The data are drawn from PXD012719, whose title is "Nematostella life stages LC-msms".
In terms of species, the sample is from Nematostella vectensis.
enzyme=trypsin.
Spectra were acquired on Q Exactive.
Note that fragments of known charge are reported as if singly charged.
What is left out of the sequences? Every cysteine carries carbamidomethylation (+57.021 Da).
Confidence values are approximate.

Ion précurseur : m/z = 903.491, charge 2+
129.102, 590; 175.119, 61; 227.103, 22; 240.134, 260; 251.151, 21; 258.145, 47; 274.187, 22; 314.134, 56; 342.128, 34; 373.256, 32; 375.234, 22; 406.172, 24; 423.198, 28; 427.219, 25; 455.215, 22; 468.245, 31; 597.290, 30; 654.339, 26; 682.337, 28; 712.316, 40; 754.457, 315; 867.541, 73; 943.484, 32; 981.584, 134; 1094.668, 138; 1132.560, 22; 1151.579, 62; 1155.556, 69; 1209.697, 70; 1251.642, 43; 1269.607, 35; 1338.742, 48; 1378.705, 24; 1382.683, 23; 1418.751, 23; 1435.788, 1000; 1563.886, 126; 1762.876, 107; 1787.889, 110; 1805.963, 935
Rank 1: [Acetyl]-AEKPEDLNLPNAVVVR
Confidence in the match: 0.99
Modifications: acetylation on the N-terminus; Calculated mass: 1804.9683 Da; Share of listed intensity explained: 54%; Backbone bonds with an ion: 11 of 15; From protein: DNA polymerase epsilon subunit 3 (NEMVEDRAFT_v1g170236, A7SG28); Position in protein: 2-17; Measured neutral mass: 1804.967 Da; Residues the ladder does not order: A1-E2, P10-V13
Fragment annotation:
175.119: y1
274.187: y2
373.256: y3
754.457: y7
867.541: y8
981.584: y9
1094.668: y10
1209.697: y11
1338.742: y12
1435.788: y13
1563.886: y14
468.245: b4
597.290: b5
712.316: b6
1418.751: y13-NH3
1132.560: b10-NH3
227.103: internal-PE
240.134: internal-EK-H2O
258.145: internal-EK
342.128: internal-PED
455.215: internal-PEDL
682.337: internal-PEDLNL